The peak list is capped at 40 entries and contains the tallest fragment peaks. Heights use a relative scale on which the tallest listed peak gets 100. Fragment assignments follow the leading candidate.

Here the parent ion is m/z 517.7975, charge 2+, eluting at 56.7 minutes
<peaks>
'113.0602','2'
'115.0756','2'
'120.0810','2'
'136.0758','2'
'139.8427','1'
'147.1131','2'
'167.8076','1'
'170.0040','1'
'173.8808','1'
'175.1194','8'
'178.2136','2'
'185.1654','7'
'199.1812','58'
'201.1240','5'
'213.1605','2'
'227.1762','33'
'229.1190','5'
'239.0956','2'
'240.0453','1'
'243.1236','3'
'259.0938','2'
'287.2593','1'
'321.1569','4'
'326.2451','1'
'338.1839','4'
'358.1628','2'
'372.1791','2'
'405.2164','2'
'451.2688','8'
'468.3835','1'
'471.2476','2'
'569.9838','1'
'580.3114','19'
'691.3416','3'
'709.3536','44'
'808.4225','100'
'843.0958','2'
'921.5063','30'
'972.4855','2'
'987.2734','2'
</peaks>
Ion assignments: imm(Y) = 136.0758, y1 = 175.1194, int(LV-CO) = 185.1654, a2 = 199.1812, int(VE-CO) = 201.1240, int(LV) = 213.1605, b2 = 227.1762, int(VE) = 229.1190, int(EE) = 259.0938, y2-NH3 = 321.1569, b3 = 326.2451, y2 = 338.1839, int(VEE) = 358.1628, int(EEL) = 372.1791, y3 = 451.2688, int(LVEE) = 471.2476, y4 = 580.3114, y5-H2O = 691.3416, y5 = 709.3536, y6 = 808.4225, y7 = 921.5063
Peptide matches:
* ILVEELYR, probability 0.99
Modifications: none
Intensity explained: 91%
Backbone bonds with an ion: 7 of 7
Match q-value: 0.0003
Protein match: DNA topoisomerase 2 (PBANKA_1011400, A0A509AJ99)
Residues: 1099-1106
Neutral mass: 1033.580 Da

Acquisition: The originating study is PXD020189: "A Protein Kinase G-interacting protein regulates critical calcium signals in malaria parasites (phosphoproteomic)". Species of origin: Plasmodium berghei ANKA. The study examines how the cGMP-dependent protein kinase PKG controls calcium signals in malaria parasites through its partner protein ICM1. Phosphoproteomic analysis in Plasmodium berghei gametocytes maps a densely phosphorylated ICM1 region whose phosphorylation depends on PKG activity. Recorded for this sample: strain: ANKA. The digesting enzyme was trypsin. The measurements were made on Orbitrap Fusion Lumos.